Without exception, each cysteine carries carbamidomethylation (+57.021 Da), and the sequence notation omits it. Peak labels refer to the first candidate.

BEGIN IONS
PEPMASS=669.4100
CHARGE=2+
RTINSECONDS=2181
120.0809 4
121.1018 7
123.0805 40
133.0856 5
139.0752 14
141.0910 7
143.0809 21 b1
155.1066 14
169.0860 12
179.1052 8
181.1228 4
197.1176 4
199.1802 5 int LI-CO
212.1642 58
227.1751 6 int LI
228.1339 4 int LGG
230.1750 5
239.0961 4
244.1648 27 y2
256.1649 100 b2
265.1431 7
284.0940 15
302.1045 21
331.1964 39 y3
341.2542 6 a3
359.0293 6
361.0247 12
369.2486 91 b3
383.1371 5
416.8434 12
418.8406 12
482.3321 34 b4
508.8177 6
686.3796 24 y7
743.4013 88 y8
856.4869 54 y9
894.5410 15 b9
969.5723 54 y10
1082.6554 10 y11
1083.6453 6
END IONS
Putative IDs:
1. (carb)-VLILLGGNALSPK (very strong, 99%)
Calculated monoisotopic mass: 1336.8078 Da
Precursor mass error: -1.8 ppm
Source protein: MAD2L1-binding protein (MAD2L1BP, Q15013)
Protein's organism: Homo sapiens

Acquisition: The sample was prepared from Homo sapiens. Experimental condition: run type: fraction series; strain: HEK293; material: cells; fraction: 08. Enzyme: trypsin. Fragmentation | HCD.